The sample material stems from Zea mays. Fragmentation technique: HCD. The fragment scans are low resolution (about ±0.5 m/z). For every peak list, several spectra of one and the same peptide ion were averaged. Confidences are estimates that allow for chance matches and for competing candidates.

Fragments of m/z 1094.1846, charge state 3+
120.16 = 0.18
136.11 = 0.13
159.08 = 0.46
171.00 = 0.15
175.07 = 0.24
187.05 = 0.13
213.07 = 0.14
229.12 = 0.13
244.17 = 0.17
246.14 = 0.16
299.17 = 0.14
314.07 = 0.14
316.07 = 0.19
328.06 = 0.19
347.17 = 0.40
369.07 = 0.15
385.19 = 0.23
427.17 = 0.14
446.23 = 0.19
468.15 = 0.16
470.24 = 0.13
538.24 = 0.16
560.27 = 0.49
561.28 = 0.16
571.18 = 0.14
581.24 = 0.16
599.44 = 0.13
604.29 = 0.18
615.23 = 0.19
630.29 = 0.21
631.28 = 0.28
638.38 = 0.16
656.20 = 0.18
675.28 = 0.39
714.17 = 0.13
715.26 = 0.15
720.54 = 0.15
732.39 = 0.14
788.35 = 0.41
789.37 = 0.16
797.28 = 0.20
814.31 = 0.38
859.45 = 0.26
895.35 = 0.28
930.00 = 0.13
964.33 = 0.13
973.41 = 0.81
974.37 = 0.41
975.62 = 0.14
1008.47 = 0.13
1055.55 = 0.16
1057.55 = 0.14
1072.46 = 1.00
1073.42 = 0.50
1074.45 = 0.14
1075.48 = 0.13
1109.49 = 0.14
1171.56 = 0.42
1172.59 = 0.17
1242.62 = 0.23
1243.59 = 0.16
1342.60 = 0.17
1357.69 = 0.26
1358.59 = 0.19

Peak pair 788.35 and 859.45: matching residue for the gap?
Gap of 71.10 observed, consistent with residue mass 71.04 for alanine (A).

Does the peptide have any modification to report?
None to report.

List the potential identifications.
ASPDTENVFNDAFWESLDAVVNALDNVTAR
Conf.: 0.99

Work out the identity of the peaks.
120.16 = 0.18 imm(F)
136.11 = 0.13 n/a
159.08 = 0.46 n/a
171.00 = 0.15 n/a
175.07 = 0.24 y1
187.05 = 0.13 n/a
213.07 = 0.14 n/a
229.12 = 0.13 y2-NH3
244.17 = 0.17 n/a
246.14 = 0.16 y2
299.17 = 0.14 n/a
314.07 = 0.14 n/a
316.07 = 0.19 n/a
328.06 = 0.19 n/a
347.17 = 0.40 y3
369.07 = 0.15 n/a
385.19 = 0.23 n/a
427.17 = 0.14 n/a
446.23 = 0.19 y4
468.15 = 0.16 n/a
470.24 = 0.13 n/a
538.24 = 0.16 n/a
560.27 = 0.49 y5
561.28 = 0.16 y5 13C
571.18 = 0.14 n/a
581.24 = 0.16 n/a
599.44 = 0.13 n/a
604.29 = 0.18 n/a
615.23 = 0.19 n/a
630.29 = 0.21 n/a
631.28 = 0.28 n/a
638.38 = 0.16 n/a
656.20 = 0.18 n/a
675.28 = 0.39 y6
714.17 = 0.13 n/a
715.26 = 0.15 b7
720.54 = 0.15 n/a
732.39 = 0.14 n/a
788.35 = 0.41 y7
789.37 = 0.16 y7 13C
797.28 = 0.20 b8-NH3
814.31 = 0.38 b8
859.45 = 0.26 y8
895.35 = 0.28 n/a
930.00 = 0.13 n/a
964.33 = 0.13 n/a
973.41 = 0.81 y9
974.37 = 0.41 y9 13C
975.62 = 0.14 n/a
1008.47 = 0.13 n/a
1055.55 = 0.16 b19++ or y10-NH3
1057.55 = 0.14 n/a
1072.46 = 1.00 y10
1073.42 = 0.50 y10 13C
1074.45 = 0.14 n/a
1075.48 = 0.13 n/a
1109.49 = 0.14 n/a
1171.56 = 0.42 y11
1172.59 = 0.17 y11 13C
1242.62 = 0.23 y12
1243.59 = 0.16 y12 13C
1342.60 = 0.17 n/a
1357.69 = 0.26 y13
1358.59 = 0.19 y13 13C